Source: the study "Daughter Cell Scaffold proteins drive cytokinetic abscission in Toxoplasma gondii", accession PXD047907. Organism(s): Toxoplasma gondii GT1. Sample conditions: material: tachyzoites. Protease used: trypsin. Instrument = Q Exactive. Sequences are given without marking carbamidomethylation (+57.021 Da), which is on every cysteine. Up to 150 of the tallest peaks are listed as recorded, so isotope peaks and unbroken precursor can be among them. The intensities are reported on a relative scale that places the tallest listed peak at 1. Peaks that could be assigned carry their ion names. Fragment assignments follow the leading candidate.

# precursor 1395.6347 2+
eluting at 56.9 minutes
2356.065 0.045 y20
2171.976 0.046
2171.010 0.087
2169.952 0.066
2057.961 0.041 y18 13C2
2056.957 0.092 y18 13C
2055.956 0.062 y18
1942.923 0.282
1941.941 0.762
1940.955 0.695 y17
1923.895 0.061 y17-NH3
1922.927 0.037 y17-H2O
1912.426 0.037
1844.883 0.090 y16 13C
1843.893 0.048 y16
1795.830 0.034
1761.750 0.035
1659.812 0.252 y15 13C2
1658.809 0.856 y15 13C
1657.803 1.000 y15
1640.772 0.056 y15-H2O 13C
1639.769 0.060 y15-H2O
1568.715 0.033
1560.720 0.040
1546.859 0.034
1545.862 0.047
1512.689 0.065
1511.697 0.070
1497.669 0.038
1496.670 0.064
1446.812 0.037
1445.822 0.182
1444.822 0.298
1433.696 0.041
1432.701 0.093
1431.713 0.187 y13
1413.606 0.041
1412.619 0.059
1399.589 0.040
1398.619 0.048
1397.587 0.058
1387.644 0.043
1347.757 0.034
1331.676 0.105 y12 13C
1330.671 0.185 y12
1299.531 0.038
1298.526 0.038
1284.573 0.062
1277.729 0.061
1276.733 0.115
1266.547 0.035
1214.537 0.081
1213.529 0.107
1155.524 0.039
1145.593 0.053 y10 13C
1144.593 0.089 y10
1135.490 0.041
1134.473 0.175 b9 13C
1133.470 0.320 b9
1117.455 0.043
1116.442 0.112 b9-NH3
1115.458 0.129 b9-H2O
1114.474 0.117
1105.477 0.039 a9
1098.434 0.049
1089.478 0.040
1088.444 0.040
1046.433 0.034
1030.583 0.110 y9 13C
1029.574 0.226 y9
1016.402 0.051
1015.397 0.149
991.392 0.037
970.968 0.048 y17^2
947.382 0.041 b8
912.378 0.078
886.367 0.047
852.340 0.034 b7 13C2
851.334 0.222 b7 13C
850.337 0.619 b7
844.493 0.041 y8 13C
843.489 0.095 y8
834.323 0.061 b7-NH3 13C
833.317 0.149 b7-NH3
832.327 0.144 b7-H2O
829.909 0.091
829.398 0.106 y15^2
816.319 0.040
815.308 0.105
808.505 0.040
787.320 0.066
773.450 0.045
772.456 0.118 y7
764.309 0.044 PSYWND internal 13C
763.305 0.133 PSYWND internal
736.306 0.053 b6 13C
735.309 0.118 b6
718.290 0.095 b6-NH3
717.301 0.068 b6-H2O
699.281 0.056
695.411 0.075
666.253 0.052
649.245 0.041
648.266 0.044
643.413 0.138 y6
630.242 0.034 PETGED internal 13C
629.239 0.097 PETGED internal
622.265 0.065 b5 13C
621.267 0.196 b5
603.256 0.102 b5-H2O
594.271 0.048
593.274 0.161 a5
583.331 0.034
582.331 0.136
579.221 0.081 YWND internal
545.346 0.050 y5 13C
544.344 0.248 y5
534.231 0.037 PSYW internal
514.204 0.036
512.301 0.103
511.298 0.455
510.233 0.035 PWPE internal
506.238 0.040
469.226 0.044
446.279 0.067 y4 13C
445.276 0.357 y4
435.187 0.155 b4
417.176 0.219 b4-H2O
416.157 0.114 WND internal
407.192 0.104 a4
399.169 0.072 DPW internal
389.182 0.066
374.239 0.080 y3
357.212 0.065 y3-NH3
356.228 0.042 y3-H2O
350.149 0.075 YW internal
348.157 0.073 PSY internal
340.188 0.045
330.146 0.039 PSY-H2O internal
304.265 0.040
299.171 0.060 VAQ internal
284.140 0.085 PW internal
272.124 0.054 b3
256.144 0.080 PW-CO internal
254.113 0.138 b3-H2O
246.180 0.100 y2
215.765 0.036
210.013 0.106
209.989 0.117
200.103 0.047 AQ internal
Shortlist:
1. SPSYWNDPWPETGEDWAEVVAQVK (prob. 0.99)
Molecular formula: C128H176N30O41 | Monoisotopic mass: 2789.2609 Da | Matched intensity: 64% | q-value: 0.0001 | Source protein: Transmembrane protein (TGGT1_215980, A0A125YHJ3) | Location: 64-87 | Measured neutral mass: 2789.255 Da